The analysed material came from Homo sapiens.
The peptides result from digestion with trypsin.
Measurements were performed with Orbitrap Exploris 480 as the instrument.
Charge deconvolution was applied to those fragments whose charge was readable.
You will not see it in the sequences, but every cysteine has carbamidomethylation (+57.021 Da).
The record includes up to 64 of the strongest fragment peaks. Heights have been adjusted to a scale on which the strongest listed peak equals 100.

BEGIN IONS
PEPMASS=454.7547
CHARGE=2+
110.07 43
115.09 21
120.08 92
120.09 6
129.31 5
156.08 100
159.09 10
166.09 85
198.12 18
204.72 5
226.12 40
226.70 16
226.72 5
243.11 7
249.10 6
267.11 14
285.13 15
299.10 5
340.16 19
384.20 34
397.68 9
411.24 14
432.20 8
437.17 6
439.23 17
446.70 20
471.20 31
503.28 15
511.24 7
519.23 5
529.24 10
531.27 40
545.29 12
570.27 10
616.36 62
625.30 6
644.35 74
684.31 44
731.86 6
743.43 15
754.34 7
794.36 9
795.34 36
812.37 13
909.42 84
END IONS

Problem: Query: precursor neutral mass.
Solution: Neutral mass = 2 × (m/z − 1.00728) = 907.495 Da.

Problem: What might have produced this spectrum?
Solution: VFHFLVF
P(correct): 90%

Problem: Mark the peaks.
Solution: 110.07 [Imm-H] | 120.08 [Imm-F] | 166.09 [y1] | 384.20 [b3] | 432.20 [internal FHF] | 503.28 [a4] | 531.27 [b4] | 545.29 [internal FHFL] | 616.36 [a5] | 644.35 [b5] | 743.43 [b6]

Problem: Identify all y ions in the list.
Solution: y1.

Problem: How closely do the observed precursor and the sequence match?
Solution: Error in ppm: -0.8 (calculated m/z 454.7551).